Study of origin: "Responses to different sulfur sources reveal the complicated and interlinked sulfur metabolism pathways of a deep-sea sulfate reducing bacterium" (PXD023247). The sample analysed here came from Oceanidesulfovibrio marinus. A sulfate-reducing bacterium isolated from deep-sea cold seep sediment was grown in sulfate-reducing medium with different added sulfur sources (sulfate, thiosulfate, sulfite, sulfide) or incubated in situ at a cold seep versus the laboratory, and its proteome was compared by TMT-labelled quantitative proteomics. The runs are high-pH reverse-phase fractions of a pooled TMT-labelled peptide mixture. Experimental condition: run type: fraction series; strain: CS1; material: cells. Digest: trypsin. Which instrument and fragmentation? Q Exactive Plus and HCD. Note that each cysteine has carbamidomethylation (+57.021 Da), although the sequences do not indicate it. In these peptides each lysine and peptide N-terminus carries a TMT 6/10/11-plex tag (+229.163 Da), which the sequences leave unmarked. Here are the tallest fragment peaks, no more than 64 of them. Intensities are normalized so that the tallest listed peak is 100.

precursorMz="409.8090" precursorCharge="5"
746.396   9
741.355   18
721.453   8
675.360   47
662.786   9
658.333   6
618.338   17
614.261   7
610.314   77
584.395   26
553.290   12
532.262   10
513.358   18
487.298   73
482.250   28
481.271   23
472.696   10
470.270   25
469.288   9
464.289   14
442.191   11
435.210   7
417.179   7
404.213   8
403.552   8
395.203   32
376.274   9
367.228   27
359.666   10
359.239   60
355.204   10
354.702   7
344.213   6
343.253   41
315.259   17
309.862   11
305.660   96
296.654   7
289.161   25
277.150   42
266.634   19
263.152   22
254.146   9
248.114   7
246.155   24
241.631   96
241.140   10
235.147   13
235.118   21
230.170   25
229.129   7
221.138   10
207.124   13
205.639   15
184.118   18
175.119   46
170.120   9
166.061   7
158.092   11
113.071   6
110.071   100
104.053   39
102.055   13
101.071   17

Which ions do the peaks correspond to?
101.071 -> Q immonium; 102.055 -> E immonium; 110.071 -> H immonium; 158.092 -> y1-NH3; 175.119 -> y1; 230.170 -> tag ion; 266.634 -> y4++; 315.259 -> a1; 343.253 -> b1; 359.666 -> y6++; 395.203 -> y3; 417.179 -> y7++; 442.191 -> y11+++; 472.696 -> y8-NH3++; 513.358 -> b3; 532.262 -> y4; 584.395 -> b4; 614.261 -> y10++; 662.786 -> y11++; 721.453 -> b5

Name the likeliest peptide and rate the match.
ILGAHPHEQDGEHGYR
Conf.: secure, 99%
Further peaks fit a co-eluting peptide: HDAGMQLAR, charge 3, m/z 409.89; its peaks: 246.155 -> y2; 359.239 -> y3; 487.298 -> y4; 553.290 -> b3; 610.314 -> b4; 618.338 -> y5; 675.360 -> y6; 741.355 -> b5; 746.396 -> y7